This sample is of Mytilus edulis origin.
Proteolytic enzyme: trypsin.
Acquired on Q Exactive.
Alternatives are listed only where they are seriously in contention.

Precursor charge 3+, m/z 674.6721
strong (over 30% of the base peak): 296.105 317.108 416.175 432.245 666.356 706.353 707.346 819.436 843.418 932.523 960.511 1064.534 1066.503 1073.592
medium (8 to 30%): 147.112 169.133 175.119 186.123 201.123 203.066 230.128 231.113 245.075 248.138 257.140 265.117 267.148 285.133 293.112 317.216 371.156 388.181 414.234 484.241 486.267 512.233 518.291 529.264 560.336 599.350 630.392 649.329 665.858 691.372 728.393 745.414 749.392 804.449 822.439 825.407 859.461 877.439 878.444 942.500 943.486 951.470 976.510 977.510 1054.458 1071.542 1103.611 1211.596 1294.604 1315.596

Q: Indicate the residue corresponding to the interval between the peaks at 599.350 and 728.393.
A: That is a gap of 129.043, so it matches glutamate (E) (residue mass 129.043).

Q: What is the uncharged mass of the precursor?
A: M = (m/z − 1.00728) × 3 = 2020.994 Da.

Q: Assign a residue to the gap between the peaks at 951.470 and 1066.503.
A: Gap 115.033: aspartate (D), residue mass 115.027.

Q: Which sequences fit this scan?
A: KAGTQIEDIDEDFKN[Deamidated]GLK (prob. 98%)

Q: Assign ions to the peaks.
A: 432.25 y4, 843.42 b8, 1066.50 y9, 317.22 y3, 147.11 y1, 1071.54 b10, 486.27 b5, 599.35 b6, 951.47 y8, 822.44 y7, 1294.60 y11, 414.23 y4-H2O, 728.39 b7, 560.34 y5, 825.41 b8-H2O, 1315.60 b12

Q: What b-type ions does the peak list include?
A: b5, b6, b7, b8, b10 and b12.

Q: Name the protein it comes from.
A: F-actin cross-linking protein (MEDL_7186, A0A8S3Q5J1), residues 44 to 61.

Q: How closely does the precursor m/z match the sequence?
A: Calculation gives m/z 674.6724, hence an error of -0.4 ppm.